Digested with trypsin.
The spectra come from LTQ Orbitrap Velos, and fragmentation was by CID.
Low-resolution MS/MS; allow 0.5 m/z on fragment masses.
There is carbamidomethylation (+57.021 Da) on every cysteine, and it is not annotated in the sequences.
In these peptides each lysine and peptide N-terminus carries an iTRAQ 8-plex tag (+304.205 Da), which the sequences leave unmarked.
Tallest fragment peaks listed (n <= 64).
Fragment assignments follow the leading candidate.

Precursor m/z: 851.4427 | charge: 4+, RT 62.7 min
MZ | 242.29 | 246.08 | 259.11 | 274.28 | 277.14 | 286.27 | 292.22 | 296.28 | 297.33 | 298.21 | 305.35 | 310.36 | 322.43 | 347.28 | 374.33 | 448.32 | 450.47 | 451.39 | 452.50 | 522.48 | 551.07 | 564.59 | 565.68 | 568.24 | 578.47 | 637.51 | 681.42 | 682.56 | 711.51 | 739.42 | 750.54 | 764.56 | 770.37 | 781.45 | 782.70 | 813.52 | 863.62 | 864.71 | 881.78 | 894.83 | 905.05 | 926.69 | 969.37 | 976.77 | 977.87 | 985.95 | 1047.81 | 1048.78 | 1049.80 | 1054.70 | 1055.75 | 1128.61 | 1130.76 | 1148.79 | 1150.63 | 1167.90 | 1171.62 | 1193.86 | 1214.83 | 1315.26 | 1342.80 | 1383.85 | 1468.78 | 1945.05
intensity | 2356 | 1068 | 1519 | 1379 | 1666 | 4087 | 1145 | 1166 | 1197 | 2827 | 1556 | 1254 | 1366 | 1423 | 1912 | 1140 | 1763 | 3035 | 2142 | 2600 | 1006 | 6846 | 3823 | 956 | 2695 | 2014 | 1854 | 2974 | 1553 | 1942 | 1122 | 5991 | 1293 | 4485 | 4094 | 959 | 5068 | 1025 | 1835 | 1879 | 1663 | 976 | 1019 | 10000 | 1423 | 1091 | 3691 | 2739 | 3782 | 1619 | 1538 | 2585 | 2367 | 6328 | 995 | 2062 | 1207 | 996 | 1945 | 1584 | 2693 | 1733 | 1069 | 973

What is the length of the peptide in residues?
A total of 24 residues.

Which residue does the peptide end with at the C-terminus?
That is lysine (K).

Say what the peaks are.
y1 451.39
y2 522.48
b2 578.47
y3 682.56
b4 764.56
y4 781.45
b5 863.62
b5 iso1 864.71
y5 894.83
b6 976.77
b6 iso1 977.87
b7 1047.81
b7 iso1 1048.78
y6 1054.70
b8-18 1130.76
b8 1148.79
y7 1167.90

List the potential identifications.
LCGEVLATPTENEEIQFLCIVCAK [almost certain, 99%]

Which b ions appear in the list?
b2, b4, b5, b6, b7 and b8.

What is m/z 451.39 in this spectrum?
Assignment for m/z 451.39: y1, i.e. the last residue (K), charge 1+.